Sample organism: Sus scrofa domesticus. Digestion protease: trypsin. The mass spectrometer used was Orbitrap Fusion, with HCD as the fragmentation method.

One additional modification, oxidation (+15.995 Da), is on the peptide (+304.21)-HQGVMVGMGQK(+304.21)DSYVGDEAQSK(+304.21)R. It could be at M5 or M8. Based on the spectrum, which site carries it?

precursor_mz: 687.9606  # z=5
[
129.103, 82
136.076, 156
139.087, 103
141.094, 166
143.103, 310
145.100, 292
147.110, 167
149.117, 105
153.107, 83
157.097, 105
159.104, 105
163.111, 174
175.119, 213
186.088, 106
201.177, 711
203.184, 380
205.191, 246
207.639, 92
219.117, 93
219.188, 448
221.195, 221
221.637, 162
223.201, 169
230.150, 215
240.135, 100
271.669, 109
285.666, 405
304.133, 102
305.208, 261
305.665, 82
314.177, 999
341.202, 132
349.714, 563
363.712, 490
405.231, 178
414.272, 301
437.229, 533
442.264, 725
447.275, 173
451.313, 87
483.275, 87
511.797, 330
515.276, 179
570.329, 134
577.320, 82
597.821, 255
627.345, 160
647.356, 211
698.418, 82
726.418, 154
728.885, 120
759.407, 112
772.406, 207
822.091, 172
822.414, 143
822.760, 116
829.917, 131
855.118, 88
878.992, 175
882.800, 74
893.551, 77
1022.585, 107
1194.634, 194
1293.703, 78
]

Result: site M5, (+304.21)-HQGVM(+15.99)VGMGQK(+304.21)DSYVGDEAQSK(+304.21)R. The ions b5^2+ at 437.229, y17^3+ at 822.091 and y18^3+ at 855.118 fit M5 and not M8.

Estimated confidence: confident
Marked peaks:
- 175.12: y1
- 893.55: y5
- 447.28: y5^2+
- 1022.59: y6
- 511.80: y6^2+
- 1194.63: y8
- 597.82: y8^2+
- 1293.70: y9
- 647.36: y9^2+
- 728.89: y10^2+
- 772.41: y11^2+
- 829.92: y12^2+
- 759.41: y15^3+
- 822.09: y17^3+
- 855.12: y18^3+
- 442.26: b1
- 221.64: b1^2+
- 570.33: b2
- 285.67: b2^2+
- 627.35: b3
- 314.18: b3^2+
- 726.42: b4
- 363.71: b4^2+
- 437.23: b5^2+
- 515.28: b7^2+
- 305.67: b3-NH3^2+
- 414.27: a1
- 698.42: a4
- 129.10: int(GV-CO)
- 157.10: int(GV)
- 186.09: int(QG)
- 304.13: int(GVM(+15.99))
- 136.08: imm Y